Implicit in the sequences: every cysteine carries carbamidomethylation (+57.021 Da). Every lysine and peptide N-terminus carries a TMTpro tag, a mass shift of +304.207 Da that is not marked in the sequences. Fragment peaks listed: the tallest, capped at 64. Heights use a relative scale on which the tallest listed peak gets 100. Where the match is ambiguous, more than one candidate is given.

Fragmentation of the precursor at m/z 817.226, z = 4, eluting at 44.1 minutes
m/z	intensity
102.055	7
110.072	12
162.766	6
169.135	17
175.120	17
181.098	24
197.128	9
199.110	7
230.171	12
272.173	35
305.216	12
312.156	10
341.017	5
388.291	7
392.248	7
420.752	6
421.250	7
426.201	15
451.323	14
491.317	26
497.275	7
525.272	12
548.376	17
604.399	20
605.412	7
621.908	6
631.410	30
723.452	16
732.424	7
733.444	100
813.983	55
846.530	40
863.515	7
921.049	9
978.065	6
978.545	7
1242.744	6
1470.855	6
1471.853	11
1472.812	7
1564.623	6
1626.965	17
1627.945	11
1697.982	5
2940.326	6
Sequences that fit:
1) SVIEIPTAPVDNVPSAESKPQIPIR: very likely
Modified residues: only the fixed ones
Formula: C134[13C]14H247N33[15N]4O44
Backbone bonds with an ion: 9 of 24
Observed mass: 3264.875 Da
Assignments: 733.444 (b4); 813.983 (y12++); 846.530 (b5); 491.317 (b2); 181.098 (internal-PT-H2O); 604.399 (b3); 169.135 (internal-PV-CO); 175.120 (y1); 1626.965 (y12); 723.452 (y6); 426.201 (internal-PVDN); 305.216 (whole tag); 525.272 (internal-PVDNV); 312.156 (internal-PVD); 197.128 (internal-PV); 102.055 (Imm-E); 199.110 (internal-PT); 863.515 (y13++); 392.248 (b1)

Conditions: The sample analysed here came from Mus musculus. Sample details: material: medial prefrontal cortex. Proteins were digested with trypsin. Tandem mass spectra were obtained on Orbitrap Fusion Lumos.